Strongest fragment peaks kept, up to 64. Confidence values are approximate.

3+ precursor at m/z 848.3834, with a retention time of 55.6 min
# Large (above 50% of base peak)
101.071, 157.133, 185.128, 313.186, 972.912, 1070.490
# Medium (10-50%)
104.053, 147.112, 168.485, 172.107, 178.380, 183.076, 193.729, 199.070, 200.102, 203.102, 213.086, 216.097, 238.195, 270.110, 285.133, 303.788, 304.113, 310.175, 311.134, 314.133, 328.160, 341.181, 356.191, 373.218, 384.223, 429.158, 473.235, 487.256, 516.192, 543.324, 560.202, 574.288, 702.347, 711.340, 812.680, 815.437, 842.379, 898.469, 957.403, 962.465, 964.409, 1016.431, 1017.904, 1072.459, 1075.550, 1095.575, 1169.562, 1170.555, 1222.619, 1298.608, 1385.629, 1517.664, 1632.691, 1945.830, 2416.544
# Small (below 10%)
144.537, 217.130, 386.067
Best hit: AIQAQSPDTDMSEVIDMHTYYK, confident, 99%
Molecular formula: C109H167N27O39S2 | Precursor mass error: -2.8 ppm | Share of listed intensity explained: 65% | Bonds covered: 16 of 21 | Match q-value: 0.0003 | Order not shown by the fragments: A1-I2, P7-M11
Fragment assignments: 157.133 [a2] | 101.071 [imm. Q] | 313.186 [b3] | 1070.490 [y8] | 972.912 [y16(2+)] | 185.128 [b2] | 957.403 [y7] | 429.158 [int(PDTD)] | 1385.629 [y11] | 574.288 [y4] | 200.102 [int(QA)] | 384.223 [b4] | 842.379 [y6] | 310.175 [y2] | 711.340 [y5] | 213.086 [int(PD)] | 1016.431 [y17(2+)] | 328.160 [int(QAQ)] | 964.409 [y16-17(2+)] | 104.053 [imm. M] | 147.112 [y1] | 1169.562 [y9] | 1298.608 [y10] | 216.097 [int(QS)] | 473.235 [y3] | 314.133 [int(PDT)] | 560.202 [int(PDTDM)] | 172.107 [int(QA-28)]

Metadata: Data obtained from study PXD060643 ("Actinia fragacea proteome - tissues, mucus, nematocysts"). This one is from Actinia fragacea. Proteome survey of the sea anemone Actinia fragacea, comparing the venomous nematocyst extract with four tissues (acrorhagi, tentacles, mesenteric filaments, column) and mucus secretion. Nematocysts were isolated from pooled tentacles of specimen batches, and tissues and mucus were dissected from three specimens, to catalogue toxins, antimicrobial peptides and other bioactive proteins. Protease: trypsin. Instrument = Q Exactive HF; fragmentation = HCD.